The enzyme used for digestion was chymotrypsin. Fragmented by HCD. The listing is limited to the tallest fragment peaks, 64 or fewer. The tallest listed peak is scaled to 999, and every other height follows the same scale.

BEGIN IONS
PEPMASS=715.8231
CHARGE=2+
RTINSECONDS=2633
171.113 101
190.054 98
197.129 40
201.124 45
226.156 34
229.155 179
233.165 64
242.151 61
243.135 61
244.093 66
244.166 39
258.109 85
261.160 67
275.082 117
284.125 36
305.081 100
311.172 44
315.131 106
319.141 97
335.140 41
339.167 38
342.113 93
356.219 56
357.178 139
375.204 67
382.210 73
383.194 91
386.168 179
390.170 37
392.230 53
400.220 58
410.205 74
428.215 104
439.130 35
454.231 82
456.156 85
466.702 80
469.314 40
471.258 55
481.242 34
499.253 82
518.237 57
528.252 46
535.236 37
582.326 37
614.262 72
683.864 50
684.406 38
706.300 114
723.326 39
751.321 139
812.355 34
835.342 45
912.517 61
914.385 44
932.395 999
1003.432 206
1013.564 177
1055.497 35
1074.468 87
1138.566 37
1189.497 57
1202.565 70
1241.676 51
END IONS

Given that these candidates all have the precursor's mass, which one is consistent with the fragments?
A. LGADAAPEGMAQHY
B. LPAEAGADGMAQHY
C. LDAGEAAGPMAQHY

A
Matched b and y ions per candidate: 14 for A, 3 for B and 4 for C.

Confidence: almost certain
Matched peaks: b2+ = 171.113; b3+ = 242.151; int. GAD = 244.093; int. ADA = 258.109; int. PEG = 284.125; int. GADA = 315.131; y2+ = 319.141; b4-H2O+ = 339.167; b4+ = 357.178; a5+ = 400.220; b5-H2O+ = 410.205; b5+ = 428.215; y8++ = 466.702; a6+ = 471.258; b6-H2O+ = 481.242; b6+ = 499.253; y4+ = 518.237; int. PEGMAQ = 614.262; y6+ = 706.300; y7+ = 835.342; y8-H2O+ = 914.385; y8+ = 932.395; y9+ = 1003.432; y10+ = 1074.468; y11+ = 1189.497